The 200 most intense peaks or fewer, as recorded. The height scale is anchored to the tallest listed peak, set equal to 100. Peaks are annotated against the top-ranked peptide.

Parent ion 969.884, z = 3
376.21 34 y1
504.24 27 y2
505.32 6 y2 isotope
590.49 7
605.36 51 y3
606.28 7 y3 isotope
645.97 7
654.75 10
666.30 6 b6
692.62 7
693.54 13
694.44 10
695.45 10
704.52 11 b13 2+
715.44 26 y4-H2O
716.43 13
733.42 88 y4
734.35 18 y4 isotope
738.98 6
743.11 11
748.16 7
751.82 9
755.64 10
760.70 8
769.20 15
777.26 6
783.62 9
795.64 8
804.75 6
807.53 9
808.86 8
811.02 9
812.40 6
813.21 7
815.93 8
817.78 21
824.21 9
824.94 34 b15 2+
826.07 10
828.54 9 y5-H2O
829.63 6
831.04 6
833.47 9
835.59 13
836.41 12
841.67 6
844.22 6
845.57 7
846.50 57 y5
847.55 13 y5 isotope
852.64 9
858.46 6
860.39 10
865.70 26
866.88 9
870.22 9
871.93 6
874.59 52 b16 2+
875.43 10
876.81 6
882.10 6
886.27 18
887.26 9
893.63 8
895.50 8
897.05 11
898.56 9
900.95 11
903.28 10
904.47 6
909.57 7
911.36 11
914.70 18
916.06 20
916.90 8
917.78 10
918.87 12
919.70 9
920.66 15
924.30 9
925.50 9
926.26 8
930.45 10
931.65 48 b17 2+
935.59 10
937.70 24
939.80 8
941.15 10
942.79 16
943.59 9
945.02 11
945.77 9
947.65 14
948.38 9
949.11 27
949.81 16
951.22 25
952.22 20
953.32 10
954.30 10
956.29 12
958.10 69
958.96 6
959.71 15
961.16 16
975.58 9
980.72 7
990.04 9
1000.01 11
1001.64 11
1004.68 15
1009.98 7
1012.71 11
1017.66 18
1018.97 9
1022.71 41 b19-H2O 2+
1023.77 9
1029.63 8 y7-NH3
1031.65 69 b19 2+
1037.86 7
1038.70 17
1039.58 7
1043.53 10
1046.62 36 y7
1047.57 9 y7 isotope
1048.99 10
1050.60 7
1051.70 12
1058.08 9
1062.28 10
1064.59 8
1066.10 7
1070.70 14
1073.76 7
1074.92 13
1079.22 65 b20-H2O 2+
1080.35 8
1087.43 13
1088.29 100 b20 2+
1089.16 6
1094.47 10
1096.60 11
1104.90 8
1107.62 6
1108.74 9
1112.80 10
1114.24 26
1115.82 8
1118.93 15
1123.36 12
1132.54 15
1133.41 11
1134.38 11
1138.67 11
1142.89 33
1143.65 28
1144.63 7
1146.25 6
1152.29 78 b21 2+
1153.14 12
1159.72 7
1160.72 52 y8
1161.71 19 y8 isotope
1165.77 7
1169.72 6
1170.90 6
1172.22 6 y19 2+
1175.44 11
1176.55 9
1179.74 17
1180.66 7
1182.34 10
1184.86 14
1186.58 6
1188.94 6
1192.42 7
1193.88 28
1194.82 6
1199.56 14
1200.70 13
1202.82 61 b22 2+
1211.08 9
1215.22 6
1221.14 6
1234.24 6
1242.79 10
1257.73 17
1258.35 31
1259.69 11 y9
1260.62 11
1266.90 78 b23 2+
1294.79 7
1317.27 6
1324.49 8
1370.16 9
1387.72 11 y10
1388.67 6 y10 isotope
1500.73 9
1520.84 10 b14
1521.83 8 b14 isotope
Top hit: LTPRPTAAELEEVLQVNSLIQTQK[+229.1629], 99%
PTMs: a TMT 6/10/11-plex tag on K24 | Theoretical neutral mass: 2906.6280 Da | Bonds covered: 12 of 23 | Residues the ladder does not order: L1-P5, A7-V13, S18-L19

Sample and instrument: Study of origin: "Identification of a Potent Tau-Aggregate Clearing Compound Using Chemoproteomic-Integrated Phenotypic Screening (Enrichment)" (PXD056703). The sample originates from Homo sapiens. Recorded for this sample: strain: SH-SY5Y; material: cell lysate; extract: streptavidin enrichment of probe-labelled proteins. The sample was digested using trypsin. Fragmentation: CID; instrument: Orbitrap Fusion Lumos. MS2 resolution: low (0.5 m/z tolerance).